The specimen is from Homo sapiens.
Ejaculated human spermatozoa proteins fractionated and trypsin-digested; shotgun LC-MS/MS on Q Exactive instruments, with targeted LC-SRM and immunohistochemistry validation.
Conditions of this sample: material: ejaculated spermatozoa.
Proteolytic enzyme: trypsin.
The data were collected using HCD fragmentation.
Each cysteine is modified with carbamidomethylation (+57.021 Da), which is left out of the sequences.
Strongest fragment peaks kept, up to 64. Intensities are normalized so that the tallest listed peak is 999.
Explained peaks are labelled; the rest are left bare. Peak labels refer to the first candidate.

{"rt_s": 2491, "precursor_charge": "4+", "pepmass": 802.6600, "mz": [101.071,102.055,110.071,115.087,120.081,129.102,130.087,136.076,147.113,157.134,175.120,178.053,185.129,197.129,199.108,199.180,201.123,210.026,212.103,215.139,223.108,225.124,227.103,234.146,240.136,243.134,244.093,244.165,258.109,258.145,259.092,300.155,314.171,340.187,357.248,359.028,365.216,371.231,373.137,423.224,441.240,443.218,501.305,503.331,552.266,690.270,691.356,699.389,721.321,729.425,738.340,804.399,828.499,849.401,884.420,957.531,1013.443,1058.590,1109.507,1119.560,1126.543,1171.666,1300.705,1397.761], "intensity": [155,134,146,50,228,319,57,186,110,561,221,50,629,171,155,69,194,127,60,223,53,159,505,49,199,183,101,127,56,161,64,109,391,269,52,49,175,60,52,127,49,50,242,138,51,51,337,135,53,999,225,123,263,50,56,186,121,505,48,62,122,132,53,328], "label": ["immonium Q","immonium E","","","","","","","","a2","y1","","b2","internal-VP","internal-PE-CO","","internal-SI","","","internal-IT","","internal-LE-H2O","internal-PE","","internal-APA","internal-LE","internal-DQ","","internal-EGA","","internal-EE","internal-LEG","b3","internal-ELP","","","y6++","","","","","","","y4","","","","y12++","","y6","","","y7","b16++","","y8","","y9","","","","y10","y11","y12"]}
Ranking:
* ALELEGAPAKDQTN[Deamidated]EELPEITEVPESIKR (55%)
* ALELEGAPAKDQ[Deamidated]TNEELPEITEVPESIKR (35%)
From protein: CMT1A duplicated region transcript 15 protein (CDRT15, Q96T59); Protein positions: 117-145; Species: Homo sapiens; Neutral mass: 3206.611 Da